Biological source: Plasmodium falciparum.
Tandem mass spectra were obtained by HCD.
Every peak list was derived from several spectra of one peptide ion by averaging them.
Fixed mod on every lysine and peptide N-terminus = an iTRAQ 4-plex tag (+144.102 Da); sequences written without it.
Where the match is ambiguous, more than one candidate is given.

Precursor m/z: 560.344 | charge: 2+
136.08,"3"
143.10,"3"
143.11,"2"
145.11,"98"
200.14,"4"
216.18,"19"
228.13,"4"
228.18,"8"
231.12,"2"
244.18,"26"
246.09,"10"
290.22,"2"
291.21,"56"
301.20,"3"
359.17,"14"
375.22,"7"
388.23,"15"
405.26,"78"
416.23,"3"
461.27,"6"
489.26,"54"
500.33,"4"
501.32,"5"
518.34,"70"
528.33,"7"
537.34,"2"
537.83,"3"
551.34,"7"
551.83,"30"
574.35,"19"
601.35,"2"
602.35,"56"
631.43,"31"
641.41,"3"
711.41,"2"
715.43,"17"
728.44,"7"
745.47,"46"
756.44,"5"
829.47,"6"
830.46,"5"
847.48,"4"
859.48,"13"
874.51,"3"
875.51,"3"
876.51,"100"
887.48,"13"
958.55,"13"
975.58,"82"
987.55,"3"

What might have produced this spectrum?
VMNLINK (prob. 99%)

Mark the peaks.
876.51 → y6
145.11 → cleaved tag
405.26 → y2
518.34 → y3
602.35 → b4
291.21 → y1
489.26 → b3
745.47 → y5
631.43 → y4
551.83 → parent-NH3^2+
244.18 → b1
574.35 → a4
216.18 → a1
715.43 → b5
388.23 → y2-NH3
359.17 → int MNL
859.48 → y6-NH3
246.09 → int MN
728.44 → y5-NH3
551.34 → parent-H2O^2+
375.22 → b2
461.27 → a3
829.47 → b6
501.32 → y3-NH3
228.13 → int NL
200.14 → int NL-CO
500.33 → y3-H2O

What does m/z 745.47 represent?
m/z 745.47 is due to y5, that is, the last 5 residues (NLINK), charge 1+.

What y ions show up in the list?
y1, y2, y3, y4, y5 and y6.